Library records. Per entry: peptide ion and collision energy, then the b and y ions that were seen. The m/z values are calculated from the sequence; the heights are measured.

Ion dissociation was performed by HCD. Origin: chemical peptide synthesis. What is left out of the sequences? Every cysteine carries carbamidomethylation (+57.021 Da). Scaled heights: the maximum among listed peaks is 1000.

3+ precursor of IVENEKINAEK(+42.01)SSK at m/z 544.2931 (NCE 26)
213.160 | 130 <b2>
321.177 | 10 <y3>
491.282 | 30 <y4>
523.796 | 20 <y9^2+>
588.317 | 20 <y10^2+>
620.325 | 20 <y5>
645.338 | 140 <y11^2+>
691.362 | 20 <y6>
709.860 | 1000 <y12^2+>
759.394 | 360 <y13^2+>
805.405 | 50 <y7>
918.489 | 30 <y8>
1046.584 | 10 <y9>

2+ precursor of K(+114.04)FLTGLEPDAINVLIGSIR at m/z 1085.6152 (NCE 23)
175.119 | 60 <y1>
390.214 | 120 <b2>
432.257 | 180 <y4>
503.298 | 300 <b3>
545.341 | 60 <y5>
604.345 | 180 <b4>
658.425 | 90 <y6>
661.367 | 60 <b5>
774.451 | 320 <b6>
871.536 | 80 <y8>
891.012 | 60 <y17^2+>
903.493 | 900 <b7>
984.620 | 50 <y9>
1055.657 | 110 <y10>
1115.573 | 120 <b9>
1267.737 | 1000 <y12>
1299.694 | 90 <b11>
1396.779 | 280 <y13>
1509.864 | 60 <y14>
1512.806 | 120 <b13>
1566.885 | 170 <y15>
1667.933 | 140 <y16>
1738.974 | 80 <b15>
1781.017 | 80 <y17>

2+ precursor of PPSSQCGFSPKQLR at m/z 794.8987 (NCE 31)
175.119 | 130 <y1>
195.113 | 40 <b2>
282.145 | 80 <b3>
288.203 | 40 <y2>
369.177 | 50 <b4>
416.262 | 50 <y3>
497.235 | 60 <b5>
546.785 | 10 <y9^2+>
610.814 | 20 <y10^2+>
641.409 | 190 <y5>
651.301 | 30 <b12^2+>
654.330 | 70 <y11^2+>
657.266 | 30 <b6>
697.846 | 160 <y12^2+>
707.843 | 20 <b13^2+>
728.441 | 150 <y6>
746.372 | 1000 <y13^2+>
861.356 | 50 <b8>
875.510 | 50 <y7>
932.531 | 230 <y8>
948.388 | 70 <b9>
1092.562 | 220 <y9>
1173.536 | 30 <b11>
1220.620 | 70 <y10>
1301.594 | 20 <b12>
1307.652 | 100 <y11>
1394.685 | 130 <y12>
1414.678 | 60 <b13>
1491.737 | 100 <y13>

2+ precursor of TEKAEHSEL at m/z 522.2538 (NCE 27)
132.102 | 230 <y1>
231.098 | 570 <b2>
261.145 | 100 <y2>
348.177 | 150 <y3>
348.669 | 160 <b6^2+>
392.185 | 330 <b7^2+>
407.209 | 380 <y7^2+>
456.707 | 1000 <b8^2+>
485.235 | 130 <y4>
559.272 | 110 <b5>
685.315 | 390 <y6>
696.331 | 320 <b6>
783.363 | 200 <b7>
813.410 | 890 <y7>

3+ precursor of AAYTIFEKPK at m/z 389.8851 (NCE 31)
143.081 | 310 <b2>
147.113 | 290 <y1>
244.166 | 470 <y2>
306.145 | 40 <b3>
324.689 | 60 <y5^2+>
372.261 | 240 <y3>
381.231 | 70 <y6^2+>
407.193 | 50 <b4>
431.755 | 90 <y7^2+>
501.303 | 250 <y4>
513.287 | 50 <y8^2+>
548.805 | 20 <y9^2+>
648.372 | 1000 <y5>
761.456 | 410 <y6>
862.503 | 290 <y7>

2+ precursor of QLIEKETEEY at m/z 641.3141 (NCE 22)
182.081 | 1000 <y1>
242.150 | 410 <b2>
311.124 | 140 <y2>
355.234 | 130 <b3>
440.166 | 70 <y3>
520.743 | 100 <y8^2+>
550.777 | 470 <b9^2+>
798.352 | 180 <y6>
927.394 | 360 <y7>
971.504 | 120 <b8>
1040.478 | 630 <y8>
1100.547 | 210 <b9>
1153.562 | 50 <y9>

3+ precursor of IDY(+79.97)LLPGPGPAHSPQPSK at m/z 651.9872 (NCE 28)
147.113 | 10 <y1>
229.118 | 40 <b2>
331.198 | 80 <y3>
390.704 | 10 <y7^2+>
472.148 | 240 <b3>
474.749 | 20 <y9^2+>
551.786 | 110 <y11^2+>
556.309 | 30 <y5>
580.296 | 80 <y12^2+>
585.232 | 210 <b4>
628.823 | 1000 <y13^2+>
643.341 | 30 <y6>
685.365 | 140 <y14^2+>
698.316 | 60 <b5>
741.907 | 20 <y15^2+>
780.400 | 20 <y7>
851.437 | 10 <y8>
852.390 | 20 <b7>
863.422 | 70 <y16^2+>
920.935 | 120 <y17^2+>
948.490 | 30 <y9>
1005.511 | 20 <y10>
1102.564 | 10 <y11>
1159.585 | 20 <y12>
1256.638 | 50 <y13>

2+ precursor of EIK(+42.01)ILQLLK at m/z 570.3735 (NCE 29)
147.113 | 280 <y1>
243.134 | 80 <b2>
260.197 | 290 <y2>
373.281 | 310 <y3>
413.239 | 180 <b3>
449.310 | 430 <y7^2+>
501.340 | 300 <y4>
505.852 | 60 <y8^2+>
526.324 | 50 <b4>
614.424 | 1000 <y5>
639.408 | 40 <b5>
727.508 | 860 <y6>
767.466 | 20 <b6>
880.550 | 30 <b7>
897.613 | 460 <y7>

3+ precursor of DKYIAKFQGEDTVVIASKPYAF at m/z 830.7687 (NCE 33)
166.086 | 390 <y1>
237.123 | 130 <y2>
244.129 | 440 <b2>
400.187 | 70 <y3>
407.193 | 460 <b3>
497.239 | 1000 <y4>
520.277 | 280 <b4>
590.803 | 40 <b10^2+>
591.314 | 230 <b5>
625.334 | 230 <y5>
648.317 | 170 <b11^2+>
698.841 | 180 <b12^2+>
712.366 | 300 <y6>
719.409 | 100 <b6>
748.375 | 170 <b13^2+>
748.885 | 80 <y14^2+>
783.404 | 490 <y7>
797.909 | 50 <b14^2+>
866.477 | 60 <b7>
896.488 | 330 <y8>
994.536 | 70 <b8>
995.556 | 240 <y9>
1180.600 | 30 <b10>
1295.627 | 30 <b11>

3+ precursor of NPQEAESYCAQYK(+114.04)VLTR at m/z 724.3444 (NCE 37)
175.119 | 330 <y1>
212.103 | 90 <b2>
276.167 | 260 <y2>
340.162 | 110 <b3>
365.732 | 40 <y5^2+>
389.251 | 520 <y3>
447.264 | 50 <y6^2+>
469.204 | 130 <b4>
488.319 | 650 <y4>
540.241 | 90 <b5>
669.284 | 100 <b6>
730.457 | 690 <y5>
756.316 | 130 <b7>
893.520 | 1000 <y6>
919.379 | 40 <b8>
1021.579 | 570 <y7>
1092.616 | 520 <y8>
1252.647 | 320 <y9>
1415.710 | 90 <y10>
1502.742 | 70 <y11>

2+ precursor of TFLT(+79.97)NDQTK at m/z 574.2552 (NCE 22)
147.113 | 120 <y1>
248.160 | 110 <y2>
249.123 | 820 <b2>
362.207 | 140 <b3>
376.219 | 70 <y3>
450.197 | 220 <y7^2+>
491.246 | 110 <y4>
523.731 | 240 <y8^2+>
605.289 | 150 <y5>
657.264 | 30 <b5>
772.291 | 30 <b6>
786.303 | 300 <y6>
899.387 | 1000 <y7>

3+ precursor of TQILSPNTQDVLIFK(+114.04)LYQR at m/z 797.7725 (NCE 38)
175.119 | 120 <y1>
230.114 | 1000 <b2>
303.178 | 80 <y2>
343.198 | 230 <b3>
456.282 | 20 <b4>
466.241 | 170 <y3>
543.314 | 30 <b5>
579.325 | 170 <y4>
821.463 | 170 <y5>
968.531 | 450 <y6>
1081.615 | 320 <y7>
1098.543 | 10 <b10>
1194.699 | 340 <y8>
1293.768 | 140 <y9>
1408.795 | 170 <y10>
1536.853 | 80 <y11>
1637.901 | 50 <y12>
1751.944 | 20 <y13>